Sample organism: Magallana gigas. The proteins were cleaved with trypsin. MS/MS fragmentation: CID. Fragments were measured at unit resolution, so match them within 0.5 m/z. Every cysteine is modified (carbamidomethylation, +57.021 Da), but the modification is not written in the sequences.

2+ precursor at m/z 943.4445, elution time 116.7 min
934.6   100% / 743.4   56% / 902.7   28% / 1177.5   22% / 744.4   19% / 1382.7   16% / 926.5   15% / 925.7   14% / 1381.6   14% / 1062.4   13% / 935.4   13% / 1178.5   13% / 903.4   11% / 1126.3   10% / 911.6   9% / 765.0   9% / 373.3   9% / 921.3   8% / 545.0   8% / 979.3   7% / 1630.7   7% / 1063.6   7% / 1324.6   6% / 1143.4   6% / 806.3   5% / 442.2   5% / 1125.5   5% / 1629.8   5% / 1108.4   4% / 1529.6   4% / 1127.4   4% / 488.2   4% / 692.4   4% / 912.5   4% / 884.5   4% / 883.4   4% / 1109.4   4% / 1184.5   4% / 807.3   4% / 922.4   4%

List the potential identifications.
* QQTFGFDDGM[Oxidation]PCILLK - 0.99

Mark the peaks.
y3 373.3, y6 743.4, y9 1062.4, y10 1177.5, y11 1324.6, y12 1381.6, y13²⁺ 765.0, y14 1629.8, b10 1143.4, b4-NH3 488.2, b6-NH3 692.4, b7-H2O 806.3, b8-H2O 921.3, b9-NH3 979.3, b10-H2O 1125.5, b10-NH3 1126.3, prec-H2O²⁺ 934.6, y6 iso1 744.4, y9 iso1 1063.6, b10-NH3 iso1 1127.4, y10 iso1 1178.5

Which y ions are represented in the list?
y3, y6, y9, y10, y11, y12, y13 and y14.